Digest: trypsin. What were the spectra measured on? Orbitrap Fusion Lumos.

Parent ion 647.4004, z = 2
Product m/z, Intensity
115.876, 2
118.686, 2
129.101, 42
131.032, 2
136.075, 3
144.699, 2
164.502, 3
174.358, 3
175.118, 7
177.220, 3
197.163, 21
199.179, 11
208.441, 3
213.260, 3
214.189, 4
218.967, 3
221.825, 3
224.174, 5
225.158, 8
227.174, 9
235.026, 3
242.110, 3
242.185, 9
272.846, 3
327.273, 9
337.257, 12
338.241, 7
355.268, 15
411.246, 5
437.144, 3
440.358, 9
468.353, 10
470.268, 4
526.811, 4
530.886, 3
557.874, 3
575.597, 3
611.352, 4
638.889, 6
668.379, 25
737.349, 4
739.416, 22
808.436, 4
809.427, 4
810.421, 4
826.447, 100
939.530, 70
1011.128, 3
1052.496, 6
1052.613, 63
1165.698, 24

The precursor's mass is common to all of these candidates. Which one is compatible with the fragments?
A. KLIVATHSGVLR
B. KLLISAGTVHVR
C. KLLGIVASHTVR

The peptide is KLLISAGTVHVR (B). A count of matched b and y ions gives 9 for A, 13 for B and 8 for C.

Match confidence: 99%
Marked peaks:
y8: 826.45
y9: 939.53
y10: 1052.61
y6: 668.38
y11: 1165.70
y7: 739.42
b3: 355.27
b3-H2O: 337.26
int LL-CO: 199.18
b4: 468.35
a4: 440.36
b2: 242.19
int LL: 227.17
a3: 327.27
b2-NH3: 225.16
b3-NH3: 338.24
y1: 175.12
precursor-NH3^2+: 638.89
b2-H2O: 224.17
y3: 411.25
y8-NH3: 809.43
y10^2+: 526.81
y8-H2O: 808.44
a2: 214.19
y9^2+: 470.27